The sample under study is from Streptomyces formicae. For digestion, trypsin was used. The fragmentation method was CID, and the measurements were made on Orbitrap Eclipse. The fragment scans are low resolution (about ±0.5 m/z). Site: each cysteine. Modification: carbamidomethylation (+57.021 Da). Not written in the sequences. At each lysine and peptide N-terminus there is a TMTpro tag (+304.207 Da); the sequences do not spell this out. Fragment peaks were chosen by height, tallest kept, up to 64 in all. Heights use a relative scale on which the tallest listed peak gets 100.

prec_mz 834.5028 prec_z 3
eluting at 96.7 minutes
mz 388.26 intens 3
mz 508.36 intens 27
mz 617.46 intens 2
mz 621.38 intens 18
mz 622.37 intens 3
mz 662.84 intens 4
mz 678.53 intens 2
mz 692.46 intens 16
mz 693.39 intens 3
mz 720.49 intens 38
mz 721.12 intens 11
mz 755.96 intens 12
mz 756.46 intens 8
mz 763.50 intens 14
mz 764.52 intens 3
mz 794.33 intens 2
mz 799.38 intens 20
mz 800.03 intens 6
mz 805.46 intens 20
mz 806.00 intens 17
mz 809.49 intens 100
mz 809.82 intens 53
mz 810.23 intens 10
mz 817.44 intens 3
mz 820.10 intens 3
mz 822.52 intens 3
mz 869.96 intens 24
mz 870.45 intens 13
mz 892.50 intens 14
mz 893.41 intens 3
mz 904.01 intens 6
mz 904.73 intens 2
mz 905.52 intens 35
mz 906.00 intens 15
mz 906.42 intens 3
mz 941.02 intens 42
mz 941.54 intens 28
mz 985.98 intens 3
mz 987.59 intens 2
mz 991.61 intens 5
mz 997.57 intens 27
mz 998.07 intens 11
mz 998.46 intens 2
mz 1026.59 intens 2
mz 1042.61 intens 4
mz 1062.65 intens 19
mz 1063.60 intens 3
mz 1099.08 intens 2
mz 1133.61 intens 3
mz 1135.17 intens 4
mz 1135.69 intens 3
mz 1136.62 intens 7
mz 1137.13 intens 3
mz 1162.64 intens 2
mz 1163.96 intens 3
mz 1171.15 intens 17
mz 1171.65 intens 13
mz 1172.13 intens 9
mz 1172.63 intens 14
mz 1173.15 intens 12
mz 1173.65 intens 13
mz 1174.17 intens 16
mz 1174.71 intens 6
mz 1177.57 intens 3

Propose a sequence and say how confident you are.
LIGRPTTPLADAVEAALKG
Assignment confidence: 99%

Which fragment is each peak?
809.49 -> b18^3; 941.02 -> b16^2; 720.49 -> b11^2; 905.52 -> b15^2; 997.57 -> b17^2; 508.36 -> y2; 869.96 -> b14^2; 805.46 -> b13^2; 1062.65 -> y8; 621.38 -> y3; 692.46 -> y4; 763.50 -> y5; 892.50 -> y6; 755.96 -> b12^2; 991.61 -> y7; 662.84 -> b10^2; 1042.61 -> y18^2; 622.37 -> y3 isotope; 893.41 -> y6 isotope; 1063.60 -> y8 isotope; 985.98 -> y17^2; 764.52 -> y5 isotope; 693.39 -> y4 isotope; 1026.59 -> b7-NH3

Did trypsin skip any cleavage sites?
1, located after K18.

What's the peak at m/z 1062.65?
m/z 1062.65 is labelled y8, which refers to the last 8 residues (AVEAALKG), charge 1+.

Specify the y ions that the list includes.
y2, y3, y4, y5, y6, y7, y8, y17 and y18.